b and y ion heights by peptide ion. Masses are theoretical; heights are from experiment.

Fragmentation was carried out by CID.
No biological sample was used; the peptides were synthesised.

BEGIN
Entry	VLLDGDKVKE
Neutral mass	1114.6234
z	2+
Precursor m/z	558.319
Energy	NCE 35
peak_mz    Abund      Ion
213.160    460        b2
276.155    140        y2
326.244    80         b3
338.187    40         y6++
375.224    60         y3
395.701    60         y7++
420.745    30         b8++
441.271    220        b4
452.243    1000       y8++
484.792    170        b9++
498.292    80         b5
503.319    270        y4
508.785    340        y9++
613.319    120        b6
618.346    50         y5
675.367    440        y6
741.414    90         b7
790.394    630        y7
840.483    460        b8
903.478    920        y8
968.578    190        b9
1016.562   30         y9
END

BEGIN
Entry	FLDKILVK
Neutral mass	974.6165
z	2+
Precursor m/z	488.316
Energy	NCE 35
peak_mz    Abund      Ion
147.113    60         y1
246.181    70         y2
261.160    180        b2
358.239    80         y6++
359.265    70         y3
365.729    10         b6++
376.187    80         b3
414.781    220        y7++
472.349    110        y4
504.282    40         b4
600.444    170        y5
617.366    70         b5
715.471    1000       y6
730.450    140        b6
828.555    80         y7
829.518    330        b7
END

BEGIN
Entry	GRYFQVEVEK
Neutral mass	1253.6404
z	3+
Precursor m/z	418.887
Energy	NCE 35
peak_mz    Abund      Ion
147.113    60         y1
214.130    10         b2
252.637    40         y4++
262.634    20         b4++
276.155    70         y2
302.171    240        y5++
326.664    1000       b5++
366.200    80         y6++
375.224    290        y3
376.198    760        b6++
377.193    90         b3
439.735    10         y7++
440.719    230        b7++
490.253    60         b8++
504.266    850        y4
521.266    10         y8++
524.262    150        b4
554.775    110        b9++
603.335    900        y5
652.320    170        b5
731.393    40         y6
751.389    50         b6
END

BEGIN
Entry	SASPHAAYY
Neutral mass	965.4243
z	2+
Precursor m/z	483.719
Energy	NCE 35
peak_mz    Abund      Ion
159.076    150        b2
182.081    500        y1
240.614    20         b5++
246.108    100        b3
343.161    20         b4
345.145    320        y2
361.169    10         y6++
393.182    110        b8++
404.685    410        y7++
416.182    40         y3
440.203    50         y8++
551.257    30         b6
622.294    260        b7
624.278    60         y5
721.330    310        y6
785.358    1000       b8
808.362    930        y7
END

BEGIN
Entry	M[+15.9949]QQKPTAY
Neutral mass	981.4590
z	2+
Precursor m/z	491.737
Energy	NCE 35
peak_mz    Abund      Ion
182.081    690        y1
253.118    190        y2
266.631    30         b4++
276.101    270        b2
290.160    10         y5++
315.157    30         b5++
354.166    50         y3
365.681    50         b6++
401.200    1000       b7++
404.160    250        b3
418.219    140        y7++
451.219    560        y4
532.255    220        b4
579.314    310        y5
629.308    110        b5
707.372    360        y6
730.355    320        b6
801.392    750        b7
835.431    60         y7
END